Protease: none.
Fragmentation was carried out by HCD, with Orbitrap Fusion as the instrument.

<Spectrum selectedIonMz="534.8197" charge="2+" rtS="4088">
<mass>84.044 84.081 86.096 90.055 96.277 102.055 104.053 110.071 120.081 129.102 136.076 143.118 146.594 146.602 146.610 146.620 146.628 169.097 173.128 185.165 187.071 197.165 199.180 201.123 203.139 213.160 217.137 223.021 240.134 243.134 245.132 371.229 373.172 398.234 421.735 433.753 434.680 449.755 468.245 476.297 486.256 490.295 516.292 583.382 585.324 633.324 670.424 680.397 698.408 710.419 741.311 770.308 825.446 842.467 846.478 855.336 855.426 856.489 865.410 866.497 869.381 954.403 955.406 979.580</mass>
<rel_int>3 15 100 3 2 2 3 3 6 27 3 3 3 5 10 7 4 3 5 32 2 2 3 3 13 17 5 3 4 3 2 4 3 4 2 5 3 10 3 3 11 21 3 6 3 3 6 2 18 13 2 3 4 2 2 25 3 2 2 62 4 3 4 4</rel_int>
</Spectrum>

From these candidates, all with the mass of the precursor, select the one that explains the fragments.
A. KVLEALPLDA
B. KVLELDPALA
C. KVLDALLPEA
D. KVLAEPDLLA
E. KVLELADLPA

B = KVLELDPALA.

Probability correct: 99%
What each peak is: 84.044 immonium E-H2O | 84.081 immonium K-NH3 | 86.096 immonium L/I | 90.055 y1 | 102.055 immonium E | 169.097 int(PA) | 185.165 int(VL-CO) | 203.139 y2 | 213.160 int(VL) | 243.134 int(LE) | 371.229 y4 | 398.234 b7++ | 433.753 b8++ | 468.245 y5-H2O | 486.256 y5 | 490.295 b9++ | 583.382 b5 | 680.397 b6-H2O | 698.408 b6 | 866.497 b8 | 979.580 b9